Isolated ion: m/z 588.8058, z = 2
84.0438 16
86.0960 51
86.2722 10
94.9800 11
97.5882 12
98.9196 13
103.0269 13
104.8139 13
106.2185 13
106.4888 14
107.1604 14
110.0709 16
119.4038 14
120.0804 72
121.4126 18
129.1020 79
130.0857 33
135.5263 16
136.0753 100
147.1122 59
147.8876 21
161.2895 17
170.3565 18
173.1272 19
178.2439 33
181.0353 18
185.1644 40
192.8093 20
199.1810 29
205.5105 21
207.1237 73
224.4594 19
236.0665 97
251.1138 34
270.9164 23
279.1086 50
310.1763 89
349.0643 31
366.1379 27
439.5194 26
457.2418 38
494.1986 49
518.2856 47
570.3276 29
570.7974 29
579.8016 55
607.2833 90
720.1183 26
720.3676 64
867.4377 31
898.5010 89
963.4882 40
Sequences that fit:
1. [Delta:H(2)C(2)]-DHSGAILFYK: 0.80
2. none of these: 0.20
Peak annotations: L/I immonium 86.0960; H immonium 110.0709; F immonium 120.0804; y1-18 129.1020; y1-17 130.0857; Y immonium 136.0753; y1 147.1122; a2 251.1138; b2 279.1086; y2 310.1763; b3 366.1379; y3 457.2418; b5 494.1986; y9^2 518.2856; y4 570.3276; precursor-18^2 579.8016; b6 607.2833; b7 720.3676; b8 867.4377; y8 898.5010

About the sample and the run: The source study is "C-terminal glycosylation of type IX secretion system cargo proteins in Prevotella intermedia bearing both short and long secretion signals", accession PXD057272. Sample source (organism): Prevotella intermedia ATCC 25611 = DSM 20706. Sample conditions: strain: ATCC 25611; medium: brain-heart infusion and tryptic soy broth with hemin, vitamin K and cysteine; time: 24 h growth. Peptides were generated by digestion with trypsin. The mass spectrometer used for acquisition was Orbitrap Fusion Lumos.